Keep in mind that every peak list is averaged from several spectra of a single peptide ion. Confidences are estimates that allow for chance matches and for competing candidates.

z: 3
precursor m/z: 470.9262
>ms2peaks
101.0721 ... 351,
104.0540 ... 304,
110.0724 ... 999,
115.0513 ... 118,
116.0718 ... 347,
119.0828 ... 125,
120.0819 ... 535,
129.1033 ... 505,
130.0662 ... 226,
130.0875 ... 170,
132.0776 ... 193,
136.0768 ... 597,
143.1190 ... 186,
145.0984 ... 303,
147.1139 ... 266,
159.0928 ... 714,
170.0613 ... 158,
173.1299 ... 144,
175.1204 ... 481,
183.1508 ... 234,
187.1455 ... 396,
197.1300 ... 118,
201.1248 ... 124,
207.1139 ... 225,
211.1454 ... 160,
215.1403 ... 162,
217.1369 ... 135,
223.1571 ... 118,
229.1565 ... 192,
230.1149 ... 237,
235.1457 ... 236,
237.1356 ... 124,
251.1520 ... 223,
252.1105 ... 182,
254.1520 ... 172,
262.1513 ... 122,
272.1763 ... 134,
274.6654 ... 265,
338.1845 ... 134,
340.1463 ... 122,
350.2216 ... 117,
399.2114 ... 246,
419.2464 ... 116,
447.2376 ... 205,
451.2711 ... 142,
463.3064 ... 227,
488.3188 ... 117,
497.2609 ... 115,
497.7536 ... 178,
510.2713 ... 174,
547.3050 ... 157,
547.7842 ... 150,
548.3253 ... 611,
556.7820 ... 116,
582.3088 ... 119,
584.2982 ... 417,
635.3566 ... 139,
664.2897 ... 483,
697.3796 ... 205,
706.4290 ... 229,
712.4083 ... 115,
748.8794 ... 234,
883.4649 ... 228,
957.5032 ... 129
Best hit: QGITKWIHNWK - 99%
Mods: none; Calculated monoisotopic mass: 1409.7568 Da
Explained peaks: {"147.11": "y1", "447.24": "y3", "584.30": "y4", "697.38": "y5", "883.46": "y6", "129.10": "y1-H2O", "130.09": "y1-NH3", "101.07": "a1", "110.07": "imm H", "159.09": "imm W"}

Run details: The sample originates from Escherichia coli. Precursor fragmentation: HCD.